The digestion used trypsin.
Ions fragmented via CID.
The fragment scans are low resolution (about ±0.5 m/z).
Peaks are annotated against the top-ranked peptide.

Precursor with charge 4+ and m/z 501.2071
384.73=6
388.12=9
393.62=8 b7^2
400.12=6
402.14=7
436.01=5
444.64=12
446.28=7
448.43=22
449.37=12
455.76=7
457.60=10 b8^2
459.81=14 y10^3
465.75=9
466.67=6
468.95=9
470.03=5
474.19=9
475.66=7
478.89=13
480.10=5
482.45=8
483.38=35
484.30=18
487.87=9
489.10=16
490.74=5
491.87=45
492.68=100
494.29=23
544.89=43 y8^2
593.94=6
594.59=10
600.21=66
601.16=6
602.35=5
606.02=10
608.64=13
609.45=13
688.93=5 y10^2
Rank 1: GEQHSSC[+57.0215]QTVQHQC[+57.0215]C[+57.0215]R
Certainty: very likely, 90%
Modifications: carbamidomethylation on C7, carbamidomethylation on C14 and carbamidomethylation on C15
Monoisotopic mass: 2000.8000 Da
Mass error: -0.3 ppm
Intensity explained: 13%
Bond coverage: 3 of 15
Residues whose order the peaks leave open: G1-S6, T9-R16